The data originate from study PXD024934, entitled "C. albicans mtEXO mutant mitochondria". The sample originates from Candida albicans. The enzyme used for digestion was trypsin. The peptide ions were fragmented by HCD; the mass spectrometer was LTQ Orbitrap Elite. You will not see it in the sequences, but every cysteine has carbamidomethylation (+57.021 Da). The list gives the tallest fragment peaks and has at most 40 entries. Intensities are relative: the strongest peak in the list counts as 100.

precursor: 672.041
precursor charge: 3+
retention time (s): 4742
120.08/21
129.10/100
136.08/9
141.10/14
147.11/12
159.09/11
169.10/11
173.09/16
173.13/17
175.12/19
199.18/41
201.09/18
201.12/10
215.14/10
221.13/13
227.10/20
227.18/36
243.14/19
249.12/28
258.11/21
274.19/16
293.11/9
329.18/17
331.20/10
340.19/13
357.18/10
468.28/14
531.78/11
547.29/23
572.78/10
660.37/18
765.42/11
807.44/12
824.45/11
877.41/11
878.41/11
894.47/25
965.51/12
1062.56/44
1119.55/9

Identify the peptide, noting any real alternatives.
{"AEGVKPEIKPASFLGSEVR": "99%"}

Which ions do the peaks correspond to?
175.12 y1, 274.19 y2, 547.29 y5, 660.37 y6, 807.44 y7, 894.47 y8, 965.51 y9, 1062.56 y10, 531.78 y10++, 765.42 y14++, 201.09 b2, 258.11 b3, 357.18 b4, 824.45 b8, 173.09 a2, 329.18 a4, 141.10 internal PA-CO, 169.10 internal PA, 215.14 internal EI-CO, 227.10 internal PE, 243.14 internal EI, 340.19 internal PEI, 468.28 internal KPEI, 120.08 imm F